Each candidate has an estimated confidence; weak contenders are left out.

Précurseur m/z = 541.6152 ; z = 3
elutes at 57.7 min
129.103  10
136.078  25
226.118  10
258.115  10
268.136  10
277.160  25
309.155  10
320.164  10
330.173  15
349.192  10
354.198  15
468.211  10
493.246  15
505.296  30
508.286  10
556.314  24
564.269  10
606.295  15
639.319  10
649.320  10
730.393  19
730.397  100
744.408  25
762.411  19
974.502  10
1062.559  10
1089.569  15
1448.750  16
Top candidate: GVYLTDIMPQGVAMK [highly likely, 90%]
Modified residues: none
Monoisotopic mass: 1621.8208 Da
Mass error: +1.8 ppm
Bond coverage: 5 of 14
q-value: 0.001
Interpreted peaks:
mz,ion
136.078,imm(Y)
730.393,y7
762.411,b7
1448.750,y13-H2O
129.103,a2
320.164,b3
349.192,y3
649.320,b6
974.502,y9

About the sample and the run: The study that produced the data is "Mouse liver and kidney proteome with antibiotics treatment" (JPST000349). The sample derives from Mus musculus. Conditions of this sample: material: kidney. enzyme=trypsin. The instrument used was TripleTOF 5600.